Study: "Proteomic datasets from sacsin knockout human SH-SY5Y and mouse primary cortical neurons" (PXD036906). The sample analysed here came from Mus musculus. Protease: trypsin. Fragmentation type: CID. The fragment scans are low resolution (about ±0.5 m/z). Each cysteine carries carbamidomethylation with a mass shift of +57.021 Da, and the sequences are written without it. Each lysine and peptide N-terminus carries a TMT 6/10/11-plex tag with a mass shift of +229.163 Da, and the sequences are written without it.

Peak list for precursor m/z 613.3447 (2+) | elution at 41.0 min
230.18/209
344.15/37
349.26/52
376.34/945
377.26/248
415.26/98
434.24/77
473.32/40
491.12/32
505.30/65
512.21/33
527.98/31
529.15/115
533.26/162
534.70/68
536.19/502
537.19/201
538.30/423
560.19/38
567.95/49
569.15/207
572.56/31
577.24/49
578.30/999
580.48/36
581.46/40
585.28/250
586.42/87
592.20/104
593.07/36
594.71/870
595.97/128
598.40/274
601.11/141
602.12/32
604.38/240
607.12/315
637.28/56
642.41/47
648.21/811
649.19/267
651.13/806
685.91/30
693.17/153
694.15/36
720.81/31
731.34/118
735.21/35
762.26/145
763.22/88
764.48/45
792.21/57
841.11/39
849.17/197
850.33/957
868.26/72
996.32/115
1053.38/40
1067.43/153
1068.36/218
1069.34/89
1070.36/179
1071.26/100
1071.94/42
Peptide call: FGVDSDK
Estimated confidence: very strong, 99%
Mods: only the fixed ones
Chemical formula: C49[13C]8H90N10[15N]2O17
Theoretical neutral mass: 1224.6756 Da
Backbone bonds with an ion: 6 of 6
Taxon: Mus musculus
Stretches of unproven order: none
Assignments: 376.34 y1, 491.12 y2, 578.30 y3, 693.17 y4, 849.17 y6, 434.24 b2, 533.26 b3, 648.21 b4, 735.21 b5, 850.33 b6, 473.32 y2-H2O, 560.19 y3-H2O, 349.26 a1, 505.30 a3, 604.38 p-H2O(2+), 649.19 b4 iso1, 694.15 y4 iso1